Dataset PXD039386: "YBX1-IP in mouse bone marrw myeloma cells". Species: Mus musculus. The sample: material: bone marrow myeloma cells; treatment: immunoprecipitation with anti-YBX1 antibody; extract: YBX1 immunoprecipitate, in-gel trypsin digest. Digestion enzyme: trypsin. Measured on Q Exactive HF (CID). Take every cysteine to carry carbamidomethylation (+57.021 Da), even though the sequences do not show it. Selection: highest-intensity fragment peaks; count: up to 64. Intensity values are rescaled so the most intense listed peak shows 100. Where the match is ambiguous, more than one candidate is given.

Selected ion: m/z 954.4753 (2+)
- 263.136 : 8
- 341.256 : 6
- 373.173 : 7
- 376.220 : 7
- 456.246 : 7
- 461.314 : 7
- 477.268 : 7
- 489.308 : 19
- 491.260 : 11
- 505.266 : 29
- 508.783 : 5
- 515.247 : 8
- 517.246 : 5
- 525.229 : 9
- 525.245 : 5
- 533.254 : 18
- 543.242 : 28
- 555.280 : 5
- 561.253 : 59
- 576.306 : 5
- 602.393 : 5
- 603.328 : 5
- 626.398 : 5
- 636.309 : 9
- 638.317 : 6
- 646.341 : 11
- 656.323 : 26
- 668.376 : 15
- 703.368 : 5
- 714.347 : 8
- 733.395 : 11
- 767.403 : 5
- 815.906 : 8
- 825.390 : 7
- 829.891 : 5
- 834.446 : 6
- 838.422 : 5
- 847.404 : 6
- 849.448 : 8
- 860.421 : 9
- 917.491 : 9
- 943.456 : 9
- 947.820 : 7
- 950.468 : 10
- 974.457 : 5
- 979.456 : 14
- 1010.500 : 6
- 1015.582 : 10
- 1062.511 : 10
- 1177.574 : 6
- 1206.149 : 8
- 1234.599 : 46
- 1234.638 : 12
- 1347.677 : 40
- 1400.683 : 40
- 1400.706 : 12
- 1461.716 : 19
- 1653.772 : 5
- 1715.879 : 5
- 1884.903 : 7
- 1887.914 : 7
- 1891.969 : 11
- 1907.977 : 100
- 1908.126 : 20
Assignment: STSEGVIGDLDTEISWAK
Assignment confidence: high, 90%
PTMs: none
Chemical formula: C82H130N20O32
Backbone bonds with an ion: 7 of 17
Protein match: Utrophin (Utrn, E9Q6R7)
Marked peaks:
  561.253 b6
  1234.599 y11
  1347.677 y12
  543.242 b6-H2O
  656.323 b7-H2O
  533.254 a6
  733.395 y6
  491.260 y4
  860.421 y16 2+
  373.173 int(SEGV)
  1177.574 y10
  834.446 y7